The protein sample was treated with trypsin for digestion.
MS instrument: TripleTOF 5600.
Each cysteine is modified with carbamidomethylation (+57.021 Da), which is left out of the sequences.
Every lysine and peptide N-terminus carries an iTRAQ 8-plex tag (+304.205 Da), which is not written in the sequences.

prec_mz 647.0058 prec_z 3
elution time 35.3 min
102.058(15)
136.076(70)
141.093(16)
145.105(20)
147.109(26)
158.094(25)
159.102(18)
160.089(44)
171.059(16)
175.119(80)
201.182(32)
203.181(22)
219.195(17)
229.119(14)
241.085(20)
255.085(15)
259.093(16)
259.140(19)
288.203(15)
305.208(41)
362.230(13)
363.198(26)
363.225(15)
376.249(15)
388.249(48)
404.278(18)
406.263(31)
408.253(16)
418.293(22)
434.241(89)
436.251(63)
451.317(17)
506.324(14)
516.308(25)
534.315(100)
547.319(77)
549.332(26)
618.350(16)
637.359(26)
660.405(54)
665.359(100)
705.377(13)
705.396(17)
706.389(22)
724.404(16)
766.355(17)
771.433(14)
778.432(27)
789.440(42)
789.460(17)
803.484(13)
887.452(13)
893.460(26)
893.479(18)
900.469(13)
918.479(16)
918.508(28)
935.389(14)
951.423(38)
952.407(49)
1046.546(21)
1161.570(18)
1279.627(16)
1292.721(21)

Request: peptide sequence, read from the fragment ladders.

A precursor at m/z 647.0058 with charge 3+ means a neutral mass of 1937.996 Da.

y series (read from the C-terminus; start 19.018, water plus a proton):
y1 175.119: +156.101 = R
y3 363.198: +188.079 = possibly G + M, or S + T
y4 434.241: +71.043 = A
y5 547.319: +113.078 = L/I
y6 660.405: +113.086 = L/I
y7 789.440: +129.035 = E
y8 918.479: +129.039 = E
y9 1046.546: +128.067 = Q
y10 1161.570: +115.024 = D
Final y -> MH+: 777.43 = a stretch of undetermined residues

b series from the N-terminal end, starting value H+ (1.007):
b1 406.263: +405.256 = T with the terminal +304.21
b2 534.315: +128.052 = Q
b3 665.359: +131.044 = M
b4 778.432: +113.073 = L/I

From these steps alone: TQMLDQEELLA(188.079 Da)R. Mass does not tell L from I, so L stands for either.

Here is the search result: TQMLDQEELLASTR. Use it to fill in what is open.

- ST: calculated 188.080, observed 188.079
Total: 1938.003 Da calculated, 1937.996 Da from the precursor.

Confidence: confident, 99%
What each peak is:
- 534.315: b2
- 665.359: b3
- 434.241: y4
- 175.119: y1
- 547.319: y5
- 660.405: y6
- 789.440: y7
- 406.263: b1
- 778.432: b4
- 363.198: y3
- 637.359: a3
- 516.308: b2-H2O
- 158.094: y1-NH3
- 1046.546: y9
- 259.140: y2-NH3
- 1161.570: y10
- 893.479: b5
- 918.479: y8
- 259.093: int(EE)
- 1279.627: b8
- 506.324: a2
- 229.119: int(LD)
- 771.433: y7-H2O
- 900.469: y8-H2O